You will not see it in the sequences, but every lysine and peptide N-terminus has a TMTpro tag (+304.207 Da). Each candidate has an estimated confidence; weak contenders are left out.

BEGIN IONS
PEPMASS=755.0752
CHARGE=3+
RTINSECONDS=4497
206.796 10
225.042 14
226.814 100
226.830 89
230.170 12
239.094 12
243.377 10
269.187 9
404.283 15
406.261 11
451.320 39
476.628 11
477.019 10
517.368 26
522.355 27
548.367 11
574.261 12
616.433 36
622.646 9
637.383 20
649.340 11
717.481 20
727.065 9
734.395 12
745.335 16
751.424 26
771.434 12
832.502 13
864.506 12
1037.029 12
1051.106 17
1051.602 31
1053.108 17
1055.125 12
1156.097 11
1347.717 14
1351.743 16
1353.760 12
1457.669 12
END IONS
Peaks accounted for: y1 at 451.320, y2 at 522.355, y3 at 637.383, y4 at 751.424, y5 at 864.506, b1 at 404.283, b2 at 517.368, b3 at 616.433, b4 at 717.481, b5 at 832.502, y4-NH3 at 734.395
Interpretation: VIVTDM(ox)DGTFLNDAK (confident)
PTMs: oxidation on M6 | Calculated monoisotopic mass: 2262.2063 Da | Matched intensity: 32% | Bonds covered: 10 of 14 | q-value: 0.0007 | Order not fixed by the main ion series: M6-F10

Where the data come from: Enzyme: trypsin. Instrument used: Orbitrap Fusion Lumos.